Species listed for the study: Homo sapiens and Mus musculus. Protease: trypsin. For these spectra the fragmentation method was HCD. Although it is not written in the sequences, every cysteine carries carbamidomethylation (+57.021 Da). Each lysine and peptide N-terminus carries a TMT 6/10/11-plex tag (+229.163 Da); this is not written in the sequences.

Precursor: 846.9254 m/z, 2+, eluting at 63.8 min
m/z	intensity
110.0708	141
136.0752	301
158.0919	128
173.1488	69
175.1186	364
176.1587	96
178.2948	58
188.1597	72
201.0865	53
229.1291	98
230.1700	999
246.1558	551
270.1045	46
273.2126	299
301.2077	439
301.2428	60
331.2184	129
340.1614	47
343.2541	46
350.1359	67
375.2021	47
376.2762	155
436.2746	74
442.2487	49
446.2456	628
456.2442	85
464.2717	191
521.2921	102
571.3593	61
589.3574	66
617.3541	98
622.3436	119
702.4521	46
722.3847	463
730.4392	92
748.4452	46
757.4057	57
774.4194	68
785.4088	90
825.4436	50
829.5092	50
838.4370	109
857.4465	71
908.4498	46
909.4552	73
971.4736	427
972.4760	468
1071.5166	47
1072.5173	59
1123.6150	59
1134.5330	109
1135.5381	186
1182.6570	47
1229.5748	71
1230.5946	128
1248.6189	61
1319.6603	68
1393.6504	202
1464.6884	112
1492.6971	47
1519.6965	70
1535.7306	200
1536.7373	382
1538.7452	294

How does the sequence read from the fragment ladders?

From precursor m/z 846.9254 and charge 2+, the neutral mass comes to 1691.836 Da.

The y ladder begins at 19.018 (water plus a proton) and is read from the C-terminus:
y1 175.1186: +156.1008 = R
y2 246.1558: +71.0372 = A
y3 375.2021: +129.0463 = E
y ion 722.3847: +347.1826 = an unread stretch
y ion 908.4498: +186.0651 = a gap, perhaps W, or A + D, or E + G
y ion 1071.5166: +163.0668 = Y
y ion 1229.5748: +158.0582 = a gap, perhaps A + S, or G + T
From the final y ion to the whole peptide (MH+): 463.27 = a gap, perhaps A + Y, or F + S, or H + P, after taking off the terminal +229.16

b ions in order from the N-terminus, measured from a proton (1.007):
b1 301.2077: +300.2004 = A with the terminal +229.16
b2 464.2717: +163.0640 = Y
b3 521.2921: +57.0204 = G
b4 622.3436: +101.0515 = T
b5 785.4088: +163.0652 = Y
b ion 971.4736: +186.0648 = a gap, perhaps W, or A + D, or E + G
b ion 1134.5330: +163.0594 = Y

Across the two ladders, b 1134.5330 to the complement of y 375.2021: 184.12 = a gap, perhaps A + L/I

Together the steps give AYGTY{186.0648}Y{184.12}EAR, with each open stretch written as its mass.

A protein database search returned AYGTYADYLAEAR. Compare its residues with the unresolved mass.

The gap of 186.0648 is AD, calculated 186.064.
The gap of 184.12 is LA, calculated 184.121.
Total: 1691.836 Da calculated, 1691.836 Da from the precursor.

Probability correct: 99%
Fragment ions: 230.1700 = intact tag, 246.1558 = y2, 972.4760 = b7 iso1, 722.3847 = y6, 301.2077 = b1, 971.4736 = b7, 175.1186 = y1, 136.0752 = immonium Y, 273.2126 = a1, 464.2717 = b2, 158.0919 = y1-NH3, 622.3436 = b4, 1134.5330 = b8, 838.4370 = b6-H2O, 521.2921 = b3, 229.1291 = y2-NH3, 785.4088 = b5, 436.2746 = a2, 1229.5748 = y11, 350.1359 = int. YAD, 1072.5173 = y9 iso1, 757.4057 = a5, 201.0865 = int. AE, 375.2021 = y3, 1071.5166 = y9, 908.4498 = y8